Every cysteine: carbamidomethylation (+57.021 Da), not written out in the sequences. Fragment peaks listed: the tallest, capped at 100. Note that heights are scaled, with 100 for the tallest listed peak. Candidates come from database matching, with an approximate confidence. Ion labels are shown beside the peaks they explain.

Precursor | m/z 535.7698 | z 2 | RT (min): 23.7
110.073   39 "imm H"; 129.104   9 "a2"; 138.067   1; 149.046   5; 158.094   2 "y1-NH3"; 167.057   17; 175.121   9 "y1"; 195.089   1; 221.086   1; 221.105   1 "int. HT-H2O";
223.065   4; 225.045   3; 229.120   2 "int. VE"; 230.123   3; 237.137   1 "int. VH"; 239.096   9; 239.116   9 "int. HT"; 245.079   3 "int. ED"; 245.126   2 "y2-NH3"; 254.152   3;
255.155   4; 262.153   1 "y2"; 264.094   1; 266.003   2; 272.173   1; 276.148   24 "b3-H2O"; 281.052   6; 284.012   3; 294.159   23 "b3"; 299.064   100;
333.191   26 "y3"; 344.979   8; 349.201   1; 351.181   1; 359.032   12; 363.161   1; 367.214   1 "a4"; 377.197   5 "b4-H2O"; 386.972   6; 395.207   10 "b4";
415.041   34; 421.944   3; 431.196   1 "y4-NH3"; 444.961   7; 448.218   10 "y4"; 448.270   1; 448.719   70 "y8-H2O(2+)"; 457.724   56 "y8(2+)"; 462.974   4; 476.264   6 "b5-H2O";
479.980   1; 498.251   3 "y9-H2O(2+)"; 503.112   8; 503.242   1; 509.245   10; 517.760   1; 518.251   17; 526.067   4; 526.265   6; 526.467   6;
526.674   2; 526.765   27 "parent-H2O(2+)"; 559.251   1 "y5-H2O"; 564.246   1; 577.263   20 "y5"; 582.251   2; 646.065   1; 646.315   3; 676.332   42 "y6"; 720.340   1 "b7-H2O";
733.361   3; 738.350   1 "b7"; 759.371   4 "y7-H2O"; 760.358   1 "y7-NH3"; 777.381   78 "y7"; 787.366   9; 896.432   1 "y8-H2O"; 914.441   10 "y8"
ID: GVHTVEDASR
How sure: 0.99
Also possible: none in contention
Modifications: none; Protein match: Epidermal growth factor receptor kinase substrate 8-like protein 1 (EPS8L1, Q8TE68); Residues: 51-60; Neutral mass: 1069.525 Da; Order not fixed by the main ion series: G1-V2

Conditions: Species: Homo sapiens. Frag. method: HCD.